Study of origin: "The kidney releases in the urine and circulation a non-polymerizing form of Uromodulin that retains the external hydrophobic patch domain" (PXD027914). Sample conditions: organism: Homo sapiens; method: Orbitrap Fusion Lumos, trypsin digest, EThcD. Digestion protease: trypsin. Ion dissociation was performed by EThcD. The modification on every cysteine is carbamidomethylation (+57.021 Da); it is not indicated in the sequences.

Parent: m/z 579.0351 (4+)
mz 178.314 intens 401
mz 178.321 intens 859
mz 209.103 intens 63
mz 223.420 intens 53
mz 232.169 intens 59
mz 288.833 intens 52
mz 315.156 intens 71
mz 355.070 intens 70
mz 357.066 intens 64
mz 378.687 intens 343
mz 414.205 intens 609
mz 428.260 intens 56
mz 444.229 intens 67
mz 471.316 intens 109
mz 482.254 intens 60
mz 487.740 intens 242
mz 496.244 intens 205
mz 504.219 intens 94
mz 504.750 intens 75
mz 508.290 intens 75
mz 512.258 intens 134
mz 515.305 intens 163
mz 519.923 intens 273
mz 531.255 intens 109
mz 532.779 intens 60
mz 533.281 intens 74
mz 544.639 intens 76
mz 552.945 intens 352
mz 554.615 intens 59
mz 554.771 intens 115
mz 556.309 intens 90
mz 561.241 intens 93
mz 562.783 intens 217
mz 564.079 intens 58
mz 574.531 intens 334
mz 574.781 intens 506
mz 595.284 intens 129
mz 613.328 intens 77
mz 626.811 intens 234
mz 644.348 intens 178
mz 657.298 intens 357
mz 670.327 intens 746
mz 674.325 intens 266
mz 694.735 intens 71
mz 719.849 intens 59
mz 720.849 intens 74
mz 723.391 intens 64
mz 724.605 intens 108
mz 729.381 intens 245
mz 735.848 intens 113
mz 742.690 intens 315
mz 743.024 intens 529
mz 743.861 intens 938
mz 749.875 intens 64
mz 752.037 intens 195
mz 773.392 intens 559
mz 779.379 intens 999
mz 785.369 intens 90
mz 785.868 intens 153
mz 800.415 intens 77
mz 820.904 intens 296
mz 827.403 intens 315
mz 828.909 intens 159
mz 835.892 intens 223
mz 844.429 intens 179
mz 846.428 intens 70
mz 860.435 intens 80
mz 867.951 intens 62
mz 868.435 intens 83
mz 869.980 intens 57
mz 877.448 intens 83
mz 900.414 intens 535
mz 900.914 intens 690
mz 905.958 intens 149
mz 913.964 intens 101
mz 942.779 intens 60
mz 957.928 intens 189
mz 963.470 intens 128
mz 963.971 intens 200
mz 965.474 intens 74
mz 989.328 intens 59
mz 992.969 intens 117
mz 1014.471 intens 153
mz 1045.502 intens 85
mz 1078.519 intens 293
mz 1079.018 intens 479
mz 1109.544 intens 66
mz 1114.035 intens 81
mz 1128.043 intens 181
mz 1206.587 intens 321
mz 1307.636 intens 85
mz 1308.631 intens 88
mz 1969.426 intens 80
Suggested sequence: AHYDGIVAFSQTDFTEDLKR, 0.99
Formula: C103H153N27O34; Calculated monoisotopic mass: 2312.1073 Da; Precursor mass error: +1.7 ppm; Intensity explained: 70%; Bond coverage: 17 of 19; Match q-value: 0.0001; Residues whose order the peaks leave open: D13-F14, K19-R20
What each peak is: b(2) (209.10); b(7) 2+ (378.69); b(8) 2+ (414.21); b(9) 2+ (487.74); c(4) (504.22); y(8) 2+ (512.26); z(4) (515.31); y(13) 3+ (519.92); b(10) 2+ (531.26); y(14) 3+ (552.95); z(9) 2+ (554.77); c(5) (561.24); y(9) 2+ (562.78); parent-H2O 4+ (574.53); parent-NH3 4+ (574.78); b(11) 2+ (595.28); y(10) 2+ (626.81); z(5) (644.35); b(6) (657.30); y(11) 2+ (670.33); c(6) (674.33); z(12) 2+ (735.85); z(19) 3+ (742.69); z(19) 3+ isotope (743.02); y(12) 2+ (743.86); c(7) (773.39); y(13) 2+ (779.38); c(14) 2+ (785.37); c(14) 2+ isotope (785.87); z(14) 2+ (820.90); b(8) (827.40); y(14) 2+ (828.91); c(15) 2+ (835.89); c(8) (844.43); z(15) 2+ (877.45); c(16) 2+ (900.41); c(16) 2+ isotope (900.91); z(16) 2+ (905.96); y(16) 2+ (913.96); c(17) 2+ (957.93); z(17) 2+ (963.47); z(17) 2+ isotope (963.97); c(18) 2+ (1014.47); z(9)+H (1109.54); c(11) (1206.59); c(12) (1307.64); c(12) isotope (1308.63)